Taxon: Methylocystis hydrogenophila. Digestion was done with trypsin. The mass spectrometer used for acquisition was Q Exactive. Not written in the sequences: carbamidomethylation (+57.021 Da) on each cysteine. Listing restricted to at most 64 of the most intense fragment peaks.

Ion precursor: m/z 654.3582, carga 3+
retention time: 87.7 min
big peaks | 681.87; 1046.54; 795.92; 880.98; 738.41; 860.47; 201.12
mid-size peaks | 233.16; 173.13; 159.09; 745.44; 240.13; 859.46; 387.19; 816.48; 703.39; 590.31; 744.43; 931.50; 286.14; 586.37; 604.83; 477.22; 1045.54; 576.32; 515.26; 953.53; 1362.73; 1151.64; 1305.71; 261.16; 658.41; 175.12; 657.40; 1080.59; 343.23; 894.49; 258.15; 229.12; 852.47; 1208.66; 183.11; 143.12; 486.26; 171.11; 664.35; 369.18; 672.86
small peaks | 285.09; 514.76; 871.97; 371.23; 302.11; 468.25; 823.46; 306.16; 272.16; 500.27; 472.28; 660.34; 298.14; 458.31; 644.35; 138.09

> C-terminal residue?
Arginine [R].

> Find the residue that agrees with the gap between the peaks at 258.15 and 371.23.
Observed 113.08, residue mass 113.08, matched to leucine or isoleucine (L/I).

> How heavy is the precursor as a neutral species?
1960.053 Da, found by subtracting 1.00728 from the m/z and multiplying the difference by 3.

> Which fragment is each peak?
y1 = 175.12, y2 = 306.16, y5 = 590.31, y6 = 703.39, y7 = 816.48, y8 = 953.53, y10 = 1151.64, y10 2+ = 576.32, y11 = 1208.66, y11 2+ = 604.83, y12 = 1305.71, y13 = 1362.73, y13 2+ = 681.87, y14 2+ = 738.41, y15 2+ = 795.92, y16 2+ = 852.47, y17 2+ = 880.98, y18 2+ = 931.50, b2 = 201.12, b3 = 258.15, b4 = 371.23, b5 = 486.26, y12-H2O 2+ = 644.35, y13-H2O 2+ = 672.86, y17-H2O 2+ = 871.97, b2-H2O = 183.11, b3-H2O = 240.13, b5-H2O = 468.25, a2 = 173.13, a4 = 343.23, int GL-CO = 143.12, int GL = 171.11, int LD = 229.12, int TGL = 272.16, int GLD = 286.14, int TGLD = 387.19

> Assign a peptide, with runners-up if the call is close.
VTGLDIGPGPTHIILGNMR
Conf.: 99%